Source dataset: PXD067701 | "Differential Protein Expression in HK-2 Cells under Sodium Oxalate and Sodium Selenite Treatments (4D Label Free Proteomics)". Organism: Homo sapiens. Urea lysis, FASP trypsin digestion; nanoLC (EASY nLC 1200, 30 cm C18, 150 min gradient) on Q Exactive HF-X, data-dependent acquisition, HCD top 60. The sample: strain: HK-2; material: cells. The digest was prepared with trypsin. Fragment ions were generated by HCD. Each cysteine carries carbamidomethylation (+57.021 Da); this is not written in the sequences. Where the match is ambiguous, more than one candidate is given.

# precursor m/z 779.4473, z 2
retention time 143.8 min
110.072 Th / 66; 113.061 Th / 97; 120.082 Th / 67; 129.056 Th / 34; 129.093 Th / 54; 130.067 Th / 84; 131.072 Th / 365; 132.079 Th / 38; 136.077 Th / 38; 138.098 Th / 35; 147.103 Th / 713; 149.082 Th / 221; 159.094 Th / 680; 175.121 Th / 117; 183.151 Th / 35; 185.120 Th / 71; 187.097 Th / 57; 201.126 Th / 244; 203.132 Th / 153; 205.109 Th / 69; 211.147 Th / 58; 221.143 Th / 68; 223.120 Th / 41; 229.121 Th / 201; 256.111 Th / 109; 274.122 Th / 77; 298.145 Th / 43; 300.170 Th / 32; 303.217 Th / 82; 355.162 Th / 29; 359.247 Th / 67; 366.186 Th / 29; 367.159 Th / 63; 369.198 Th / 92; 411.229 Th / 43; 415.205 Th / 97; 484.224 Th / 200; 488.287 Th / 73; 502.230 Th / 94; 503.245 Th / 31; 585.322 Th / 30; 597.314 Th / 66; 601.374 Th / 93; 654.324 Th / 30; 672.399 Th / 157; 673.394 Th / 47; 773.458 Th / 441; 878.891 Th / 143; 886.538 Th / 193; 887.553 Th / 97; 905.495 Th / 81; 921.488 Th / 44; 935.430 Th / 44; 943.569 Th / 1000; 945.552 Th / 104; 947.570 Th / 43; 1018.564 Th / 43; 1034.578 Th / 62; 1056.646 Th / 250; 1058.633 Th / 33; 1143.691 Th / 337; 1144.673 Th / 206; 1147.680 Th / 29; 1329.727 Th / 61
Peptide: DIWSLGITAIELAR (secure)
Elemental formula: C71H116N18O21
Share of listed intensity explained: 55%
Organism: Homo sapiens
Observed mass: 1556.880 Da
Residues the ladder does not order: D1-I2, L12-A13
Peak identities:
y9: 943.569
imm(W): 159.094
y7: 773.458
y11: 1143.691
y10: 1056.646
a2: 201.126
b2: 229.121
b4-H2O: 484.224
y8: 886.538
y6: 672.399
y1: 175.121
internal WS-H2O: 256.111
b3: 415.205
b4: 502.230
y5: 601.374
internal WS: 274.122
y4: 488.287
y3: 359.247
b5-H2O: 597.314
y12: 1329.727
b6-H2O: 654.324